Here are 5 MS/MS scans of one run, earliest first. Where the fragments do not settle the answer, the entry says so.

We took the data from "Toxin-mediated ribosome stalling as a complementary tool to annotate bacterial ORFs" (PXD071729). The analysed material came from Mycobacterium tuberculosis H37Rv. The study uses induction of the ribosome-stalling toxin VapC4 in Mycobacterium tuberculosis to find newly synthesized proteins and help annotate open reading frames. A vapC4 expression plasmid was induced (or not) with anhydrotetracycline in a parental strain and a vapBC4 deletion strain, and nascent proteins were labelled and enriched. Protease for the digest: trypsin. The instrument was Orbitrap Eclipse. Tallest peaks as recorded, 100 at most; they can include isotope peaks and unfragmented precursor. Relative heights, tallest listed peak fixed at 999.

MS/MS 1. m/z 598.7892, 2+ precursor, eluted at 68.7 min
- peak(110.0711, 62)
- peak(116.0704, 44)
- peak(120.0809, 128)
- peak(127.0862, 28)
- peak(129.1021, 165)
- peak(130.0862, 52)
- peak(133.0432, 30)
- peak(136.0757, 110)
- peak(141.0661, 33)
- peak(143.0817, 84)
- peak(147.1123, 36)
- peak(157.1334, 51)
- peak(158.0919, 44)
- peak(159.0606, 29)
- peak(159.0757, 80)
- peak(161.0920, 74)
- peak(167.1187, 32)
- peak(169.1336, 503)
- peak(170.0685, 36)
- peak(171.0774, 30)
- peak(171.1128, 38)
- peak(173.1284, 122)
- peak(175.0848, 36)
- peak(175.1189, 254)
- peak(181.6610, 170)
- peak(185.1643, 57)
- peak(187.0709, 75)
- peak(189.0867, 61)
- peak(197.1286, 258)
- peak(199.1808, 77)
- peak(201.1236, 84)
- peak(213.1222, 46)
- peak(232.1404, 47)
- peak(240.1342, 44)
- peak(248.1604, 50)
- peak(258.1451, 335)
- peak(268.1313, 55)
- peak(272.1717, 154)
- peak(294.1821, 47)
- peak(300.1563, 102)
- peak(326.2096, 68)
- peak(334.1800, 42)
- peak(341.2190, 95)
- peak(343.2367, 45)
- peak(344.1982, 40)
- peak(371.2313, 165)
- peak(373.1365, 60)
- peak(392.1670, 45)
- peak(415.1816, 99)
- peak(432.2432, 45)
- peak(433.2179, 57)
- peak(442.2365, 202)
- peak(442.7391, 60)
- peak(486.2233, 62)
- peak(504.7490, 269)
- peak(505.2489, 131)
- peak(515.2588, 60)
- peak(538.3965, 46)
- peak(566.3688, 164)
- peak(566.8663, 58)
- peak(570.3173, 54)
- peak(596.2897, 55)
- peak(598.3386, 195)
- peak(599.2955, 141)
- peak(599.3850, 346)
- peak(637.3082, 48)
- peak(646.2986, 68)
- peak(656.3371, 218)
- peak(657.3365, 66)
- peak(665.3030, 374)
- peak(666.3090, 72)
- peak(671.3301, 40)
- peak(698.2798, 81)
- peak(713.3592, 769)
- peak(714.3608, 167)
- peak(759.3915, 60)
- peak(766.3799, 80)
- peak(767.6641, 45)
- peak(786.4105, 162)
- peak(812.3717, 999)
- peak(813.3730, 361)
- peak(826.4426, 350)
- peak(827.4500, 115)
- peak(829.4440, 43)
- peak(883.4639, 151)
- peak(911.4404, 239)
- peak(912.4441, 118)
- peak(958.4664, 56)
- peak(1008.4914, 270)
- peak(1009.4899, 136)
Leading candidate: STPVFGW[Trp->Kynurenin]QDR (probable)
Elemental formula: C53H77N15O17; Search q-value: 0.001
Identified fragments:
ion	m/z
y1+	175.1189
y5+	665.3030
y6+	812.3717
y7+	911.4404
y8+	1008.4914
y8++	504.7490
b2+	189.0867
y1-NH3+	158.0919
b2-H2O+	171.0774
b3-H2O+	268.1313
a2+	161.0920
a3+	258.1451
int. PVF	344.1982
imm. F	120.0809
y8++ isotope	505.2489
y5+ isotope	666.3090
y6+ isotope	813.3730
y7+ isotope	912.4441
y8+ isotope	1009.4899

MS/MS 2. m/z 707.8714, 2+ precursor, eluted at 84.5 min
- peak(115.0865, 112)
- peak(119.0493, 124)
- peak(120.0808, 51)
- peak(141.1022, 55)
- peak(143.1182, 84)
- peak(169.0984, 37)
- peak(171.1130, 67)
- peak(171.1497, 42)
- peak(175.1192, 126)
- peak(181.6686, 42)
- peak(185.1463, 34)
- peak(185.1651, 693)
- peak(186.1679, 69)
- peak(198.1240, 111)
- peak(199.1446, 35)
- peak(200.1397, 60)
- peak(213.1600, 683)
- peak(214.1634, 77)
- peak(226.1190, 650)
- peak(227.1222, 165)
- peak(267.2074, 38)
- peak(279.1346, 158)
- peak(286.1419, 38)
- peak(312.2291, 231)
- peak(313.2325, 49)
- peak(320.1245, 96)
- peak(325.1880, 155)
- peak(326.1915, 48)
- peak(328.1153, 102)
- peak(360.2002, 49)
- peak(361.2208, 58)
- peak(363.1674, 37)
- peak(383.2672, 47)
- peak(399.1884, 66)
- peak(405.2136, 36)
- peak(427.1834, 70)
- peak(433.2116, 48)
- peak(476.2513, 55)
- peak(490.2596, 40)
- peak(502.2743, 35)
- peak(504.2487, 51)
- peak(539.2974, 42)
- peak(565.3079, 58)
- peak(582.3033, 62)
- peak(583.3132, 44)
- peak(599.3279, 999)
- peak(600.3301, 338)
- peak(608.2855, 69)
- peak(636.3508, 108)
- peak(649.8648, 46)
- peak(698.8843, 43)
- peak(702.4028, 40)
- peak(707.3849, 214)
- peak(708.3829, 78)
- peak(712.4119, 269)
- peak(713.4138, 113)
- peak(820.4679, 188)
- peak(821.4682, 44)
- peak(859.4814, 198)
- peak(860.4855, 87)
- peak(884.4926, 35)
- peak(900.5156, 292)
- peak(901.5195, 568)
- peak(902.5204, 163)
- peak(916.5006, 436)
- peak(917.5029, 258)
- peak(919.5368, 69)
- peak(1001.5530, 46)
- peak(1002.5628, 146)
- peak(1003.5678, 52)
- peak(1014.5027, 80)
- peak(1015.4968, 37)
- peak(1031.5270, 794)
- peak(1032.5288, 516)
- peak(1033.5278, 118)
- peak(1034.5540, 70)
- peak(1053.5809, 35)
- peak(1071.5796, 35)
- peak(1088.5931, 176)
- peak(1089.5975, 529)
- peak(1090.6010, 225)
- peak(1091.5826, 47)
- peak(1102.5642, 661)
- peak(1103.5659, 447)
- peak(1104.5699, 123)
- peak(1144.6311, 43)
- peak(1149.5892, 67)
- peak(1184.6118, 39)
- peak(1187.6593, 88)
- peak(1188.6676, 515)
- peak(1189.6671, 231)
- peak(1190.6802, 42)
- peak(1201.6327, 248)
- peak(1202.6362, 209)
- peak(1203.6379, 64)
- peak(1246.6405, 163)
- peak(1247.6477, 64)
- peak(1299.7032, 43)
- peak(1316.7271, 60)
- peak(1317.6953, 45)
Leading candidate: PAPDDVLAAGGLYR (probable)
Elemental formula: C63H99N17O20; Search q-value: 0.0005
Identified fragments:
ion	m/z
y1+	175.1192
y5+	565.3079
y6+	636.3508
y8+	820.4679
y9+	919.5368
y10+	1034.5540
y11+	1149.5892
y12+	1246.6405
y13+	1317.6953
b2+	169.0984
b4-H2O+	363.1674
a2+	141.1022
y8+ isotope	821.4682
y12+ isotope	1247.6477

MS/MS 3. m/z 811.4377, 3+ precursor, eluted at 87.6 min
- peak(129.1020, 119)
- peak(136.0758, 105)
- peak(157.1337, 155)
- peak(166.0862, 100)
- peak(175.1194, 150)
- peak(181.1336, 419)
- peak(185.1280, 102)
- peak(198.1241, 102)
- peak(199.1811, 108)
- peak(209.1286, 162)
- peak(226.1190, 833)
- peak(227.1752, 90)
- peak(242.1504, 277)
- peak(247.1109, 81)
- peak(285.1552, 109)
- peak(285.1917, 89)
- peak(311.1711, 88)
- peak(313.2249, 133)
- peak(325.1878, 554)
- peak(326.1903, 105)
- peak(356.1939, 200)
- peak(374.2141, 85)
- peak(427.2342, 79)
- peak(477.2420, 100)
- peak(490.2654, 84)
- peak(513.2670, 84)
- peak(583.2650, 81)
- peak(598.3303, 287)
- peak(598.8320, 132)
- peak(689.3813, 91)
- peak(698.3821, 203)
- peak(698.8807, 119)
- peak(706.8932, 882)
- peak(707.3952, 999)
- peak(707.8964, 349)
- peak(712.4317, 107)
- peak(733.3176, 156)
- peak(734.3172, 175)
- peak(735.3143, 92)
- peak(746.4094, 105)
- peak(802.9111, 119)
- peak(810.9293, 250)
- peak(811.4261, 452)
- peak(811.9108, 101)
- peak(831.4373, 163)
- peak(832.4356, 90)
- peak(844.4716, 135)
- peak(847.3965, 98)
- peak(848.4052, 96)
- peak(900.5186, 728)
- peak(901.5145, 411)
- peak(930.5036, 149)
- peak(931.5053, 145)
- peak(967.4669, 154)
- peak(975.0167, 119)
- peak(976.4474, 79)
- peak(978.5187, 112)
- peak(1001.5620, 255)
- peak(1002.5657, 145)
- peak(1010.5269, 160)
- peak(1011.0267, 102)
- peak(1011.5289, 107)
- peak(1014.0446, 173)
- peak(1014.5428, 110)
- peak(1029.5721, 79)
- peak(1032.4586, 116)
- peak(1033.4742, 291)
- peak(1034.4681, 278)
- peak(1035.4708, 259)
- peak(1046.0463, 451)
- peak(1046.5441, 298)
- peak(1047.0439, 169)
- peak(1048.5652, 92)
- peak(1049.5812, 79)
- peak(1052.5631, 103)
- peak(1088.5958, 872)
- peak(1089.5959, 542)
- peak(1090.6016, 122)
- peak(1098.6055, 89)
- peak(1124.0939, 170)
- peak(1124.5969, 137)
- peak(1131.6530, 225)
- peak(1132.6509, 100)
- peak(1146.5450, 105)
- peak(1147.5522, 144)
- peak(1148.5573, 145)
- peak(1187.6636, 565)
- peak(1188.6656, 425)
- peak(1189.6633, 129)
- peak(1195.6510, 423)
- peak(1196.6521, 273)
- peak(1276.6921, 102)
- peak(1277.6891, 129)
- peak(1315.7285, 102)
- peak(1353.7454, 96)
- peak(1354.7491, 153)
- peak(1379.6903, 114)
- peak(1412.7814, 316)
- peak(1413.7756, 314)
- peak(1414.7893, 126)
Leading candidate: LAGVAAM[Oxidation]NPVHGPGLVVTLQDAQR selected as M+2 (favoured); or LAGVAAM[Oxidation]N[Deamidated]PVHGPGLVVTLQDAQR selected as M+1 (outside chance)
Either deamidation, or the instrument picked a heavier isotope.
Identified fragments for the first candidate:
ion	m/z
y1+	175.1194
y3+	374.2141
y7+	831.4373
y8+	930.5036
y9+	1029.5721
y13+	1353.7454
b2+	185.1280
b3+	242.1504
a2+	157.1337
y7+ isotope	832.4356
y8+ isotope	931.5053
y13+ isotope	1354.7491

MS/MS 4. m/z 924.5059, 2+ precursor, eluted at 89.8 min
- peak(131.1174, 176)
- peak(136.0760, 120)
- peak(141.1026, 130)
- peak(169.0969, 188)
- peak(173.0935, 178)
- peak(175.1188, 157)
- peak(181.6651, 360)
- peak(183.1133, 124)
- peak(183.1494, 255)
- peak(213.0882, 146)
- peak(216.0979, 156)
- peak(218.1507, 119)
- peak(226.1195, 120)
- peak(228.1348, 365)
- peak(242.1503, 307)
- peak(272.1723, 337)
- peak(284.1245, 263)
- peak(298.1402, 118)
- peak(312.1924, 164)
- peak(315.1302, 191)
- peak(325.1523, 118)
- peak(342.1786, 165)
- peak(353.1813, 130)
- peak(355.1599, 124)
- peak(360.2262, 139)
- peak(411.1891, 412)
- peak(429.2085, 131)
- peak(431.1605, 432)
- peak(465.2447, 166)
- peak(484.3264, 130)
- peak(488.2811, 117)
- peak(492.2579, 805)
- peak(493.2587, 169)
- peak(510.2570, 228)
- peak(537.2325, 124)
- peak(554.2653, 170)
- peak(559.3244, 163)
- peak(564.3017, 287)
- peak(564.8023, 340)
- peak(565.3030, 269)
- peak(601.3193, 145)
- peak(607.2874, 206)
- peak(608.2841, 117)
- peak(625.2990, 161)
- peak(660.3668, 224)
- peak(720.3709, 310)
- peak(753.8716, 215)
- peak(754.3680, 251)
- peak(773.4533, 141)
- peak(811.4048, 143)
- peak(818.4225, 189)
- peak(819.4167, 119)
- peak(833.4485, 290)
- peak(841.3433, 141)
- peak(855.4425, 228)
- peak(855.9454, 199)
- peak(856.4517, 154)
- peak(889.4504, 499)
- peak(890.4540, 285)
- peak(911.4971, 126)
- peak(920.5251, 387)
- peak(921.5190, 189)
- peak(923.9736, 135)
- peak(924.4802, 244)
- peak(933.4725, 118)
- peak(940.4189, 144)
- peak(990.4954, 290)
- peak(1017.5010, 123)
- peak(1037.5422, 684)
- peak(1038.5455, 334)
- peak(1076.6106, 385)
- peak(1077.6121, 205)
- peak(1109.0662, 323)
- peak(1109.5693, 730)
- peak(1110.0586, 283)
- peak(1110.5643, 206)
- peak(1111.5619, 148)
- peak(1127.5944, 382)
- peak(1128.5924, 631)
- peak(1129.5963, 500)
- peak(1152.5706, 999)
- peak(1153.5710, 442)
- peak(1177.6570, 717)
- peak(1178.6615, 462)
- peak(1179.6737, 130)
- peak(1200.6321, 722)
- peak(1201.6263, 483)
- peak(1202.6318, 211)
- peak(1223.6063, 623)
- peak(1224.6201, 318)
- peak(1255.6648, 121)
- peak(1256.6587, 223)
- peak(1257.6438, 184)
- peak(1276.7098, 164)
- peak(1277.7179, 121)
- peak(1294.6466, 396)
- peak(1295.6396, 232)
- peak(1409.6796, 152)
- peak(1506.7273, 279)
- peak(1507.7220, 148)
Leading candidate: LQNTNVTGVFLTAQAAAK selected as M+1 (secure)
Elemental formula: C81H135N23O26; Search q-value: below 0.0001
Identified fragments:
ion	m/z
y2+	218.1507
y4+	360.2262
y5+	488.2811
y6+	559.3244
y7+	660.3668
y8+	773.4533
y9+	920.5251
y11+	1076.6106
y12+	1177.6570
y13+	1276.7098
b2+	242.1503
b5-NH3+	554.2653
b7-NH3+	754.3680
b8-NH3+	811.4048
y11+ isotope	1077.6121
y12+ isotope	1178.6615
y12+ 2nd isotope	1179.6737
y13+ isotope	1277.7179

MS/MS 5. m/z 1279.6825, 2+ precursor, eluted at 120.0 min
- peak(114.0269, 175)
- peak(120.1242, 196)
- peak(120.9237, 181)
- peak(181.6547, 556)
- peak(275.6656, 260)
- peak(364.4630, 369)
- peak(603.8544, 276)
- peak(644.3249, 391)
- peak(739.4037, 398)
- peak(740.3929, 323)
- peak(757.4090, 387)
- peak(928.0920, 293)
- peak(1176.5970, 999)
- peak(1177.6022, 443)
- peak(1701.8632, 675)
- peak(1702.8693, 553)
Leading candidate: TSNDLLLVPSIVEPSNFLENISR selected as M+1 (uncertain)
Identified fragments:
ion	m/z
y10+	1176.5970
y15+	1701.8632
b6+	644.3249
b7+	757.4090
b7-H2O+	739.4037
b7-NH3+	740.3929
y10+ isotope	1177.6022
y15+ isotope	1702.8693